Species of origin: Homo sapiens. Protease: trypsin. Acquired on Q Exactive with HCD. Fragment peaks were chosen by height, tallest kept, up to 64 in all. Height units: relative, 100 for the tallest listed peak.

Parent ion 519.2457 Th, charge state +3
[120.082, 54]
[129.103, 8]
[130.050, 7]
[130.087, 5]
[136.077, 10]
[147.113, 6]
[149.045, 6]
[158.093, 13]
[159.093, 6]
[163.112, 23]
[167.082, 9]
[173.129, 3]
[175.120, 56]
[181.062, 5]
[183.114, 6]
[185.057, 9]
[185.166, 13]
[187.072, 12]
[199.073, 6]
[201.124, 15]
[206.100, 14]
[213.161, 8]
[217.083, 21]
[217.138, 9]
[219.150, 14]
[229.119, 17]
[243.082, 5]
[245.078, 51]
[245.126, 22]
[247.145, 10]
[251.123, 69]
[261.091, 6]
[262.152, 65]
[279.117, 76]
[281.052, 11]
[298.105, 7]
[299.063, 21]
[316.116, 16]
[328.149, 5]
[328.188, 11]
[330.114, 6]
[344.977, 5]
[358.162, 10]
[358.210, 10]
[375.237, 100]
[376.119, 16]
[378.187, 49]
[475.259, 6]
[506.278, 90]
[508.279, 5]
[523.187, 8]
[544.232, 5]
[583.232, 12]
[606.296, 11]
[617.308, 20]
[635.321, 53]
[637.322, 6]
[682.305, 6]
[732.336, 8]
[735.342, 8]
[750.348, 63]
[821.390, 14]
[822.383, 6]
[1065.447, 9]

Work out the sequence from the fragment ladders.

The neutral mass is 1554.715 Da for the 3+ precursor at m/z 519.2457.

y ladder, starting at 19.018 for water plus a proton, read from the C-terminus:
y1 175.120: +156.102 = R
y2 262.152: +87.032 = S
y3 375.237: +113.085 = L/I
y4 506.278: +131.041 = M
y5 635.321: +129.043 = E
y6 750.348: +115.027 = D
y7 821.390: +71.042 = A
y9 1065.447: +244.057 = possibly D + E
Last y ion to MH+: 490.28 = an open gap

b series, reading in from the N-terminus, initial value a proton (1.007):
b2 279.117: +278.110 = possibly D + Y, or F + M
b3 378.187: +99.070 = V
b5 606.296: +228.109 = possibly D + L/I, or E + V, or M + P
b6 735.342: +129.046 = E

b 378.187 plus y 1065.447 differs from the neutral mass plus two protons by 113.10 = L/I
b 606.296 plus y 1065.447 differs from the neutral mass plus two protons by 115.01 = D

These steps get as far as [278.110 Da]VLDEADEMLSR, leaving the gaps open. Each L may be isoleucine.

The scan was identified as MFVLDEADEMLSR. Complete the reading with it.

The gap of 278.110 is MF, calculated 278.109.
Whole peptide: calculated 1554.706 Da, measured 1554.715.

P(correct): 99%
Ions assigned: 120.082 [F immonium], 158.093 [y1-17], 173.129 [internal LS-28], 175.120 [y1], 183.114 [internal LS-18], 185.166 [internal VL-28], 187.072 [internal AD], 201.124 [internal LS], 213.161 [internal VL], 217.083 [internal DE-28], 219.150 [internal FV-28], 229.119 [internal LD], 243.082 [internal EM-18], 245.078 [internal DE], 245.126 [y2-17], 247.145 [internal FV], 251.123 [a2], 261.091 [internal EM], 262.152 [y2], 279.117 [b2], 298.105 [internal DEA-18], 316.116 [internal DEA], 328.188 [internal VLD], 358.162 [internal LDE], 358.210 [y3-17], 375.237 [y3], 376.119 [internal DEM], 378.187 [b3], 475.259 [internal FVLD], 506.278 [y4], 606.296 [b5], 617.308 [y5-18], 635.321 [y5], 732.336 [y6-18], 735.342 [b6], 750.348 [y6], 821.390 [y7], 1065.447 [y9]